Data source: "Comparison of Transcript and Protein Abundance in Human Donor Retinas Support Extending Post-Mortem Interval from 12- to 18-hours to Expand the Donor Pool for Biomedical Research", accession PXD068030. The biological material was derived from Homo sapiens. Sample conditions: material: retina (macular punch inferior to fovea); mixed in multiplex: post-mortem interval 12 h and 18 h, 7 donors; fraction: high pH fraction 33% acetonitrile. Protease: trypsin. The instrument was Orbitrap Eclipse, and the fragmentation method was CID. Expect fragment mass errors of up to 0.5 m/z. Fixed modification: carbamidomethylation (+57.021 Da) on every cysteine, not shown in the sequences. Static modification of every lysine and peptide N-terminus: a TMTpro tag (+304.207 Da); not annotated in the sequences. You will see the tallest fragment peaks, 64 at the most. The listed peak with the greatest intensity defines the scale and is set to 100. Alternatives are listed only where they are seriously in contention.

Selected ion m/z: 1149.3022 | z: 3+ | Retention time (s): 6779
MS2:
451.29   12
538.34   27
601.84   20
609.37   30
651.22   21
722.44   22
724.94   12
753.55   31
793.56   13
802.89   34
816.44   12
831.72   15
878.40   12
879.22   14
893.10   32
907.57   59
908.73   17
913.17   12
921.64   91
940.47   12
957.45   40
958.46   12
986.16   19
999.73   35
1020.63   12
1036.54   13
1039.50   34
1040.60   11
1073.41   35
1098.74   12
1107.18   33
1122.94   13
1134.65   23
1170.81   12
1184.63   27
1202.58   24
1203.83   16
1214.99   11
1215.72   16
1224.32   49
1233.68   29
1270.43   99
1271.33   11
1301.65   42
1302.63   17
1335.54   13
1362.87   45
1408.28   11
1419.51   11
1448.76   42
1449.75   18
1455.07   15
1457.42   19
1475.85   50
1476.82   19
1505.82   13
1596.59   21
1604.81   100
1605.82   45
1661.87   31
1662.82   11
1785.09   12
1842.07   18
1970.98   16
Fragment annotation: 451.29 -> y1 +K | 538.34 -> y2 +S | 609.37 -> y3 +A | 722.44 -> y4 +L | 793.56 -> y5 +A | 907.57 -> y6 +N | 1020.63 -> y7 +I | 1134.65 -> y8 +N | 1233.68 -> y9 +V | 1475.85 -> y11 +NQ | 1785.09 -> y14 +PLV | 893.10 -> y14++ | 1842.07 -> y15 +G | 921.64 -> y15++ | 999.73 -> y17++ +GV | 1073.41 -> y18++ +F | 1122.94 -> y19++ +V | 940.47 -> b5 | 1039.50 -> b6 +V | 1202.58 -> b7 +Y | 601.84 -> b7++ | 1301.65 -> b8 +V | 1448.76 -> b9 +F | 724.94 -> b9++ | 1505.82 -> b10 +G | 753.55 -> b10++ | 1604.81 -> b11 +V | 802.89 -> b11++ | 1661.87 -> b12 +G | 1970.98 -> b15 +PLV | 986.16 -> b15++ | 1107.18 -> b17++ +NQ | 1270.43 -> b20++ +VNI | 1362.87 -> b22++ +NA | 1419.51 -> b23++ +L | 1455.07 -> b24++ +A | 1215.72 -> y9-H2O | 1184.63 -> b7-H2O | 908.73 -> y6 isotope | 1040.60 -> b6 isotope | 1302.63 -> b8 isotope | 1449.75 -> b9 isotope | 1476.82 -> y11 isotope | 1605.82 -> b11 isotope | 1662.82 -> b12 isotope
Ranking: {"EDYLDVYVFGVGPLVNQVNINALASK": "near certain, 99%"}
Modified residues: only the fixed ones
Chemical formula: C146[13C]14H251N33[15N]4O46
Matched intensity: 80%
Precursor neutral mass: 3444.885 Da
Stretches of unproven order: E1-D5, P13-V15, N16-Q17